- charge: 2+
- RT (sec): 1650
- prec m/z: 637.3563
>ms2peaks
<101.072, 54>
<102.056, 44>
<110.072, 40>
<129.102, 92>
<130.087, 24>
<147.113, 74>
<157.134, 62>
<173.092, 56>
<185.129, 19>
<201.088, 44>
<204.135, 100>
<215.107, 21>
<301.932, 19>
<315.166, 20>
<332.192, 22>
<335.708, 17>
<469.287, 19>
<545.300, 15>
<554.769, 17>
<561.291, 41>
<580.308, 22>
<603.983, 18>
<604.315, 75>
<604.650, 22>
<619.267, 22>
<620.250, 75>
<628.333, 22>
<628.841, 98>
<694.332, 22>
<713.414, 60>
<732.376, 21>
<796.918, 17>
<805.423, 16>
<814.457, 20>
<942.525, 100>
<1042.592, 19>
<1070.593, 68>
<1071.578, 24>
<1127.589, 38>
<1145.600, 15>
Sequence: AIQRIMTQQGK
Confidence: confident, 99%
Runners-up: none found
Mods: none
Chemical formula: C53H96N18O16S
Calculated monoisotopic mass: 1272.6972 Da
Mass error: +0.6 ppm
Bond coverage: 7 of 10
From protein: Nitric oxide synthase 1 (Nos1, Q9Z0J4)
Protein's organism: Mus musculus
Neutral mass: 1272.698 Da
Order not fixed by the main ion series: A1-I2, Q3-R4, I5-M6
Peak annotations:
942.53 b8
204.14 y2
628.84 p-17^2
129.10 y1-18
147.11 y1
1070.59 b9
157.13 a2
713.41 b6
101.07 imm(Q)
561.29 y5
1127.59 b10
130.09 y1-17
1071.58 y9-18
332.19 y3
814.46 b7
315.17 y3-17
469.29 b4
185.13 b2
805.42 y7
545.30 y9^2

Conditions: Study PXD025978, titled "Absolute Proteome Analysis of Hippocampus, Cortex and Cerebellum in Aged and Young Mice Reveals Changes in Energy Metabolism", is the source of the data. Derived from Mus musculus. The sample: strain: C57BL/10J; extract: SDS lysate, MED FASP LysC and trypsin digest. Proteins were cut into peptides with trypsin. Tandem mass spectra were obtained on Q Exactive HF by means of HCD fragmentation.